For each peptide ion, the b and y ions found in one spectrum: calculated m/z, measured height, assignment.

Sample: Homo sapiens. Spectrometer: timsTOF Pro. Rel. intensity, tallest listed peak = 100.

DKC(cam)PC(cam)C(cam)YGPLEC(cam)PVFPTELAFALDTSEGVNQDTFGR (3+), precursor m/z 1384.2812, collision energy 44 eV
379.209	67	y_3
837.385	65	y_7
868.849	100	b_14(2+)
878.910	64	y_16(2+)
993.475	96	y_9
1122.517	81	y_10
1134.543	87	y_21(2+)
1162.496	8	b_19(2+)
1208.077	96	y_22(2+)
1209.549	62	y_11
1380.538	100	b_11
1538.708	45	y_14
1579.684	71	b_27(2+)

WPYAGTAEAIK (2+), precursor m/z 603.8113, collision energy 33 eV
284.139	47	b_2
447.203	19	b_3
460.277	70	y_4
518.240	48	b_4
531.314	74	y_5
632.361	81	y_6
689.383	68	y_7
747.346	100	b_7
760.420	80	y_8
923.483	71	y_9
947.426	73	b_9
1020.536	28	y_10

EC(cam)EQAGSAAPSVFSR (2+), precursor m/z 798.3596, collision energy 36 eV
409.219	52	y_3
508.288	35	y_4
618.219	25	b_5
675.240	37	b_6
692.373	100	y_6
762.272	51	b_7
763.410	39	y_7
833.309	57	b_8
834.447	75	y_8
978.500	32	y_10
1049.537	42	y_11

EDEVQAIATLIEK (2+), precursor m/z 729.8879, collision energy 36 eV
374.119	40	b_3
473.188	42	b_4
502.324	45	y_4
674.408	100	y_6
787.492	50	y_7
858.529	90	y_8
986.588	39	y_9
1085.656	41	y_10

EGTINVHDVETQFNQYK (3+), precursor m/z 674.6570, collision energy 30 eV
310.176	89	y_2
414.206	67	y_6(2+)
438.235	74	y_3
552.278	100	y_4
662.312	82	b_12(2+)
699.346	72	y_5
754.362	97	y_12(2+)
811.384	79	y_13(2+)
928.452	64	y_7
946.961	92	y_16(2+)
1057.495	54	y_8
1094.511	45	b_10

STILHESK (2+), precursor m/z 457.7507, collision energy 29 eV
363.187	46	y_3
415.255	40	b_4
500.246	100	y_4
613.330	46	y_5
681.357	40	b_6
726.414	61	y_6

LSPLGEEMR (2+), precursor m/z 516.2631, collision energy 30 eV
201.123	3	b_2
298.176	3	b_3
306.159	10	y_2
411.260	2	b_4
435.202	8	y_3
564.245	8	y_4
621.266	100	y_5
734.350	81	y_6
831.403	81	y_7
918.435	10	y_8

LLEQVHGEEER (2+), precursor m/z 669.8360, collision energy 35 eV
356.218	58	b_3
433.204	31	y_3
484.277	60	b_4
583.345	48	b_5
619.268	100	y_5
756.327	62	y_6
777.425	65	b_7
855.396	62	y_7
983.454	43	y_8
1035.510	50	b_9
1112.497	57	y_9
1164.553	37	b_10

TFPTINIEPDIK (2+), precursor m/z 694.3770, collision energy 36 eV
260.197	43	y_2
346.176	50	b_3
472.277	60	y_4
601.319	55	y_5
674.351	45	b_6
714.403	37	y_6
787.435	23	b_7
828.446	54	y_7
941.530	100	y_8
1042.578	25	y_9
1139.631	80	y_10

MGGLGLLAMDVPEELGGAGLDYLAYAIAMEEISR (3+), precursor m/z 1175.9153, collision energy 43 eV
713.401	38	b_8
764.361	100	y_6
835.398	84	y_7
948.482	73	y_8
1019.519	76	y_9
1058.537	64	b_11
1253.620	43	y_11

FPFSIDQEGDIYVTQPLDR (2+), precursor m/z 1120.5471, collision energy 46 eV
500.283	74	y_4
729.389	64	y_6
828.457	100	y_7
991.521	27	y_8
1104.605	32	y_9
1136.490	53	b_10

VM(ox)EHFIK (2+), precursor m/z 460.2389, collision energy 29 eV
513.213	42	b_4
544.324	100	y_4
660.281	41	b_5
673.367	53	y_5
773.365	76	b_6
820.402	36	y_6

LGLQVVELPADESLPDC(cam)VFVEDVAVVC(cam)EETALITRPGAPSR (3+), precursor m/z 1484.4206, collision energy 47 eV
511.324	100	b_5
610.392	61	b_6
739.435	26	b_7
852.519	7	b_8
1264.678	31	b_12